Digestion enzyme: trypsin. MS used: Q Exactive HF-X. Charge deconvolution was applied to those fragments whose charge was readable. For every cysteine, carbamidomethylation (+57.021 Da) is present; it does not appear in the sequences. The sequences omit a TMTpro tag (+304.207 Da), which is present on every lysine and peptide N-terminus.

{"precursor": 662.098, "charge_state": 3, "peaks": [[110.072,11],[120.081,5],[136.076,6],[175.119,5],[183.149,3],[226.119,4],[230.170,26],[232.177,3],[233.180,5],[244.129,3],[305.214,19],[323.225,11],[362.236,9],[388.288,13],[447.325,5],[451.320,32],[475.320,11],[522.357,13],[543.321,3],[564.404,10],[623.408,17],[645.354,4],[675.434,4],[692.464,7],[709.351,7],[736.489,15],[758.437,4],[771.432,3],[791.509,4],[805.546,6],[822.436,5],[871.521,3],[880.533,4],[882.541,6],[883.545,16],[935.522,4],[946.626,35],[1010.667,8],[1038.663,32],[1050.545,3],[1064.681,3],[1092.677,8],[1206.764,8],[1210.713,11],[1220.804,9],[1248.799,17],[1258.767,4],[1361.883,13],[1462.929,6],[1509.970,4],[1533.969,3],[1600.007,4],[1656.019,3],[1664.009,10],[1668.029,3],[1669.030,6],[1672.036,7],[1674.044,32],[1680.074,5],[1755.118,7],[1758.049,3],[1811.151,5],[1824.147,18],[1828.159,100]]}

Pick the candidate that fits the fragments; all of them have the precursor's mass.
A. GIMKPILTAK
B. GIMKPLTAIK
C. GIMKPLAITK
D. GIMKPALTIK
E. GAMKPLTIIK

A - GIMKPILTAK.

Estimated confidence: 0.99
Marked peaks: tag ion (305.214) | b1 (362.236) | a2 (447.325) | y1 (451.320) | b2 (475.320) | y2 (522.357) | y3 (623.408) | y4 (736.489) | y6 (946.626) | a4 (1010.667) | b4 (1038.663) | a6 (1220.804) | b6 (1248.799) | b7 (1361.883) | b8 (1462.929) | y8 (1509.970) | b9 (1533.969)